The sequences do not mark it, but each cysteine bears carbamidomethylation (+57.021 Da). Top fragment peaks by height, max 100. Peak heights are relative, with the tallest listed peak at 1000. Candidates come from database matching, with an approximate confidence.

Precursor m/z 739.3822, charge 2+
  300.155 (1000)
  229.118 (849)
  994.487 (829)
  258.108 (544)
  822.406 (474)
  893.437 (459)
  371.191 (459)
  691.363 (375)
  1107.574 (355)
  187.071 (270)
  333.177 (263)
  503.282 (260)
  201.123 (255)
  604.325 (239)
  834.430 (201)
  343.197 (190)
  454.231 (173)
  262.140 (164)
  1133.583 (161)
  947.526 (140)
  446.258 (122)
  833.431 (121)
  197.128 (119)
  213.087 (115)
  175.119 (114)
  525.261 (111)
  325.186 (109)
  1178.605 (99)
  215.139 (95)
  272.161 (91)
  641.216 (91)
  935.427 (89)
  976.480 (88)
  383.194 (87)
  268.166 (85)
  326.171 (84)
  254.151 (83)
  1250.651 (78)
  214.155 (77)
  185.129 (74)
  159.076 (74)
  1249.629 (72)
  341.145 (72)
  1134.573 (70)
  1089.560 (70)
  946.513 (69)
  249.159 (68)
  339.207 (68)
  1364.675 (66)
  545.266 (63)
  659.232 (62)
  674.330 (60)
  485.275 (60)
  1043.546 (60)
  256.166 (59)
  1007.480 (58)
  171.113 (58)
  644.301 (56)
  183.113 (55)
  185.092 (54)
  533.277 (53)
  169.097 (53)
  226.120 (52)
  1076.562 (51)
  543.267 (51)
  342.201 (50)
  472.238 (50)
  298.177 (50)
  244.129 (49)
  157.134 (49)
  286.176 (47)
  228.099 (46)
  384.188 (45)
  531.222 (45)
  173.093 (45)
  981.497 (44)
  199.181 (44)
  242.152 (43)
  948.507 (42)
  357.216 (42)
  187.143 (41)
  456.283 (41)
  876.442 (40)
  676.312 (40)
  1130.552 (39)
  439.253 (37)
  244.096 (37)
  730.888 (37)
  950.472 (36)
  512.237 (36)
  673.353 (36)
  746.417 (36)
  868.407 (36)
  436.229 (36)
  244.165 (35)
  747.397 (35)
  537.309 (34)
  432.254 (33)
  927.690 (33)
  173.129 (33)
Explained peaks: 262.140 -> y(2) | 333.177 -> y(3) | 446.258 -> y(4) | 503.282 -> y(5) | 604.325 -> y(6) | 691.363 -> y(7) | 822.406 -> y(8) | 893.437 -> y(9) | 994.487 -> y(10) | 1107.574 -> y(11) | 1178.605 -> y(12) | 1249.629 -> y(13) | 1364.675 -> y(14) | 229.118 -> b(2) | 300.155 -> b(3) | 371.191 -> b(4) | 244.129 -> y(2)-H2O | 485.275 -> y(5)-H2O | 673.353 -> y(7)-H2O | 674.330 -> y(7)-NH3 | 976.480 -> y(10)-H2O | 1089.560 -> y(11)-H2O | 201.123 -> a(2) | 272.161 -> a(3) | 343.197 -> a(4) | 157.134 -> internal AL-CO | 159.076 -> internal TG | 171.113 -> internal GL | 173.093 -> internal TA | 185.129 -> internal AL | 187.071 -> internal DA | 187.143 -> internal LT-CO | 197.128 -> internal LT-H2O | 215.139 -> internal LT | 242.152 -> internal GLA | 256.166 -> internal AAL | 258.108 -> internal DAA | 268.166 -> internal ALT-H2O | 286.176 -> internal ALT | 357.216 -> internal AALT
Peptide matches:
1. IDAALTAMSTGLADK | 99%
Elemental formula: C62H108N16O23S | Monoisotopic mass: 1476.7494 Da | Explained intensity: 69% | Cleavages seen: 13 of 14 | Source protein: Glutathione S-transferase (gst-1, Q1LJ46) | Taxon: Cupriavidus metallidurans | Neutral mass: 1476.750 Da

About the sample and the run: The analysed material came from Cupriavidus metallidurans CH34. Experimental condition: medium: Tris-buffered mineral salt medium with sodium gluconate. Proteins were digested with trypsin. Setup: Orbitrap Exploris 480, HCD.